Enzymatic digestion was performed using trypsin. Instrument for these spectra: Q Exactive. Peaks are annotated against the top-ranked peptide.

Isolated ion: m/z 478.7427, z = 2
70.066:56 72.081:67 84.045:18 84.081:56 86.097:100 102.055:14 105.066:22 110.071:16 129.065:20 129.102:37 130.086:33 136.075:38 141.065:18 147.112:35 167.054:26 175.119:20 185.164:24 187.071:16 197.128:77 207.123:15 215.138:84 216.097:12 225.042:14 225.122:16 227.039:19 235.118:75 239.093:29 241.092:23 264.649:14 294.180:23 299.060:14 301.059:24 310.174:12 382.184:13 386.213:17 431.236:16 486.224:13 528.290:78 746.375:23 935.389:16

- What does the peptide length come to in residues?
  8 residues in total.

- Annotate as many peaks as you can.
    147.112 y1 +K
  294.180 y2 +F
  431.236 y3 +H
  528.290 y4 +P
  264.649 y4++
  129.102 y1-H2O
  130.086 y1-NH3
  225.122 b2-H2O
  102.055 a1
  215.138 a2
  382.184 int PHF
  70.066 Imm-P
  84.045 Imm-E-H2O
  84.081 Imm-K-NH3
  86.097 Imm-L/I
  110.071 Imm-H

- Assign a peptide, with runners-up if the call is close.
  EIADPHFK 99%

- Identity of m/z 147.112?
  m/z 147.112 corresponds to y1, i.e. the last residue (K), charge 1+.

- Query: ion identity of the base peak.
  That peak, m/z 86.097, is Imm-L/I: the immonium ion of leucine or isoleucine.

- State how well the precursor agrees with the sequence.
  Calculation gives m/z 478.7454, hence an error of -5.7 ppm.

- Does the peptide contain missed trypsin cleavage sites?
  No missed sites.